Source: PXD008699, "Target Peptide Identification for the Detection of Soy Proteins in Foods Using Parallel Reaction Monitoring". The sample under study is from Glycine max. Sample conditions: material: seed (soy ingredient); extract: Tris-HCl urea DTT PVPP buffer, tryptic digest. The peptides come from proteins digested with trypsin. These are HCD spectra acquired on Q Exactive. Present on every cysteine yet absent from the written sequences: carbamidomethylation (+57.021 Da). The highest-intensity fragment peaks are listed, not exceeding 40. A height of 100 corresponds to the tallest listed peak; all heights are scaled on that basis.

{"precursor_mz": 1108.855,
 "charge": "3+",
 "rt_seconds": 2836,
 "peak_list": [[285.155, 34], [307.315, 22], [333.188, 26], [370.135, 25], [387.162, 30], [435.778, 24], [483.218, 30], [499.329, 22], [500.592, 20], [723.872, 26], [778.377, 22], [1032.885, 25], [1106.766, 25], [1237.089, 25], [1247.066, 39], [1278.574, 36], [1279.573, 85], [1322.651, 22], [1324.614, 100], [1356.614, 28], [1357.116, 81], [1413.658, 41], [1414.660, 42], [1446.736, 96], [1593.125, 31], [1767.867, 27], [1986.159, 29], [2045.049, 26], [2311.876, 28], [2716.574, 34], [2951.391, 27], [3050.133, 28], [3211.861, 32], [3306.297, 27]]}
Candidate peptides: {"NTGNLLGVCGM[+15.9949]NYFASYPTKEESETLVSAR": 0.60, "none of these": 0.40}
Fragment ions: 285.155 = internal GNL, 333.188 = y3+, 370.135 = b4-NH3+, 387.162 = b4+, 483.218 = b5-NH3+, 723.872 = y13++, 1278.574 = y22++, 1324.614 = y24-CH4SO++, 1356.614 = y24++, 1357.116 = y24++ isotope, 1446.736 = y13+, 1767.867 = y16+